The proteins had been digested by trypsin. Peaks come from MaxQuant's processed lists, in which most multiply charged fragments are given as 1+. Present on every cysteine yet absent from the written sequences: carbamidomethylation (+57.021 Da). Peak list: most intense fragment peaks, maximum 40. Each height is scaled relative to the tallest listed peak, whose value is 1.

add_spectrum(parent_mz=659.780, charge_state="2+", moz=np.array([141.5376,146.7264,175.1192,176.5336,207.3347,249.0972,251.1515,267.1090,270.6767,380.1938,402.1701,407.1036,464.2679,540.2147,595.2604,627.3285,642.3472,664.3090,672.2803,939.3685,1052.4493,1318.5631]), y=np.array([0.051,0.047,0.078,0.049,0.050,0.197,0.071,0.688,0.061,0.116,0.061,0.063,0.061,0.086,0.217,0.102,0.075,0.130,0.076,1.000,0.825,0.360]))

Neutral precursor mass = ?
1317.545 Da, which is the difference m/z − 1.00728 multiplied by 2.

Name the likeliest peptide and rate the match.
[Acetyl]-SHLCDCISER
Reliability: very high, 99%

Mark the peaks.
- 175.12: y1
- 249.10: b2-H2O
- 251.15: int. HL
- 267.11: b2
- 380.19: b3
- 595.26: y9++
- 664.31: y5
- 939.37: y7
- 1052.45: y8